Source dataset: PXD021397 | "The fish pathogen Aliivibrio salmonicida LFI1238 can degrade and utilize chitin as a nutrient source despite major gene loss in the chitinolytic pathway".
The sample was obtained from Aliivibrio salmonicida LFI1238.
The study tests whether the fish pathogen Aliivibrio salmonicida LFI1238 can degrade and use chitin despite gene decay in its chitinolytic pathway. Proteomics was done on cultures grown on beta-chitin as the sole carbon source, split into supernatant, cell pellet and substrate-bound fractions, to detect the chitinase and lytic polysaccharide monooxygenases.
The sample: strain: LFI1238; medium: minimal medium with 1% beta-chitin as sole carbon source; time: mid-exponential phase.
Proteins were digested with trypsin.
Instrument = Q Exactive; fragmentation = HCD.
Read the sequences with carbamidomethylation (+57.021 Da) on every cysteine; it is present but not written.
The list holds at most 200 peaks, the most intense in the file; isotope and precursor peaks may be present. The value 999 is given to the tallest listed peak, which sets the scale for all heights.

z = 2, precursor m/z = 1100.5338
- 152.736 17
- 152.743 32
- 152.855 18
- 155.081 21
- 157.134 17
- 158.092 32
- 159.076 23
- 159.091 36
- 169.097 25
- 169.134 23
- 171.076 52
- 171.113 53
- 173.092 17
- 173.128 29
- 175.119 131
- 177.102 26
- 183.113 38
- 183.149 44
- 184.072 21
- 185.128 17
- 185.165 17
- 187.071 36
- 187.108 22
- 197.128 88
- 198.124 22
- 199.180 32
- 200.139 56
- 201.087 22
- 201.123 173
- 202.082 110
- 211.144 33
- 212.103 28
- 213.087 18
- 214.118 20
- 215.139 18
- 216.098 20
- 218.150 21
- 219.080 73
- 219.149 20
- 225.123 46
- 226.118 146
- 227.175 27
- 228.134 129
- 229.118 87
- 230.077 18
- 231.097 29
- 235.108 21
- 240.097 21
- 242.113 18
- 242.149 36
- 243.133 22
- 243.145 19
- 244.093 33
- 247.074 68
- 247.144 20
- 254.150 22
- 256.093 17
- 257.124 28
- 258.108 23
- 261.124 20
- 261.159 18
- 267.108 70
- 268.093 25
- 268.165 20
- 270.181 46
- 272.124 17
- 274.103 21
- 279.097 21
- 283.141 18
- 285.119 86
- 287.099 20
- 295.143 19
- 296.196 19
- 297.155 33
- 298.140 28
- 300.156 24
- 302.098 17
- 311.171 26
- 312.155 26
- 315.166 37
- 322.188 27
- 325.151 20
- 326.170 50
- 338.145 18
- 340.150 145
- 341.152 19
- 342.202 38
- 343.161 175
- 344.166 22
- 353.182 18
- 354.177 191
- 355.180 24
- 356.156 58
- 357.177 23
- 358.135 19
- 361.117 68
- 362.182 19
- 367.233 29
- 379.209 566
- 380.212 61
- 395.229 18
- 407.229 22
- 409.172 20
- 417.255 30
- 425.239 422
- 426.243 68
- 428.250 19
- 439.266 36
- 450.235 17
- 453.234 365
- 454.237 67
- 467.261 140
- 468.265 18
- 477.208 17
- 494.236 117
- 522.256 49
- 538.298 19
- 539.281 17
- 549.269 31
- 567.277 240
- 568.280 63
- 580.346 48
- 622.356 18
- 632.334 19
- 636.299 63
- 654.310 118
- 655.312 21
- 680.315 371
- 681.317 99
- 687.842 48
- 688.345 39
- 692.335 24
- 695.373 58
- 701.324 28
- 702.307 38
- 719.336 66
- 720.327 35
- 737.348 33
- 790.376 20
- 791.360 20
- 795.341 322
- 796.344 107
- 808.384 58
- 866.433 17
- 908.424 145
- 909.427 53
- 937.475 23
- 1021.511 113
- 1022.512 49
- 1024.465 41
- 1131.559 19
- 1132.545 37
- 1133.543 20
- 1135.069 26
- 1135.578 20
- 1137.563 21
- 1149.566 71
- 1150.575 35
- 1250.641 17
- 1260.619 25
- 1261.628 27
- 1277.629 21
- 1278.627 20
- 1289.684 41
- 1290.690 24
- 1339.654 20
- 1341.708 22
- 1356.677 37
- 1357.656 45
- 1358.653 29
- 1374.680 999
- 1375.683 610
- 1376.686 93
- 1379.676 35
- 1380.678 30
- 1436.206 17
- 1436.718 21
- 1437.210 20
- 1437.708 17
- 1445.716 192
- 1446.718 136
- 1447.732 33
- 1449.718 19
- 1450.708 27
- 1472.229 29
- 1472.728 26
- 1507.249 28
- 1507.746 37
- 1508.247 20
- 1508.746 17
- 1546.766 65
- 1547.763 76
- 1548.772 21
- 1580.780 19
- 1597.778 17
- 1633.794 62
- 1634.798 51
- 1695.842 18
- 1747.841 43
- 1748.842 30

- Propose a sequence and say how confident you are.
  [Gln->pyro-Glu]-QIDINSTAPQQLIDWDGFR [firm]

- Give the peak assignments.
  y11 at 1374.680; y11+i at 1375.683; y3 at 379.209; a4 at 425.239; y5 at 680.315; b4 at 453.234; y6 at 795.341; b5 at 567.277; y12 at 1445.716; PQQ internal at 354.177; DIN internal at 343.161; ID-CO internal at 201.123; PQ internal at 226.118; b3 at 340.150; y7 at 908.424; PQQL internal at 467.261; y12+i at 1446.718; y1 at 175.119; IN internal at 228.134; b6 at 654.310; y4 at 494.236; y8 at 1021.511; NS internal at 202.082; y6+i at 796.344; y5+i at 681.317; y11+2i at 1376.686; a2 at 197.128; ID internal at 229.118; y13+i at 1547.763; y9 at 1149.566; a4+i at 426.243; b4+i at 454.237; y13 at 1546.766; b6-H2O at 636.299; b5+i at 568.280; y14 at 1633.794; y3+i at 380.212; PQQLID internal at 695.373; b8-H2O at 808.384; IN-CO internal at 200.139; y7+i at 909.427; y14+i at 1634.798; y8+i at 1022.512; y11²⁺ at 687.842; PQQLI internal at 580.346; b2 at 225.123; y11-NH3 at 1357.656; y15 at 1747.841; y11²⁺+i at 688.345; IDI internal at 342.202; y11-H2O at 1356.677; INS internal at 315.166; y9-NH3 at 1132.545; imm. W at 159.091; QL internal at 242.149; y9+i at 1150.575; b7-H2O at 737.348; y12+2i at 1447.732; APQ internal at 297.155; LI-CO internal at 199.180; y1-NH3 at 158.092; b5-H2O at 549.269; y15+i at 1748.842; y11-NH3+i at 1358.653; QQ internal at 257.124; y2 at 322.188; LI internal at 227.175; a3 at 312.155; AP internal at 169.097; PQQ internal+i at 355.180; STAP internal at 357.177; DIN internal+i at 344.166; PQ-CO internal at 198.124; NS-H2O internal at 184.072; b6+i at 655.312; y10 at 1277.629; y13+2i at 1548.772; TA-H2O internal at 155.081; y9-NH3+i at 1133.543; y10+i at 1278.627; b3+i at 341.152; y9-H2O at 1131.559; y3-NH3 at 362.182; PQQL internal+i at 468.265; a5 at 539.281; y4-NH3 at 477.208; TA internal at 173.092

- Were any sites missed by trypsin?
  Zero missed sites.

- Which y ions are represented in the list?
  y1, y2, y3, y4, y5, y6, y7, y8, y9, y10, y11, y12, y13, y14 and y15.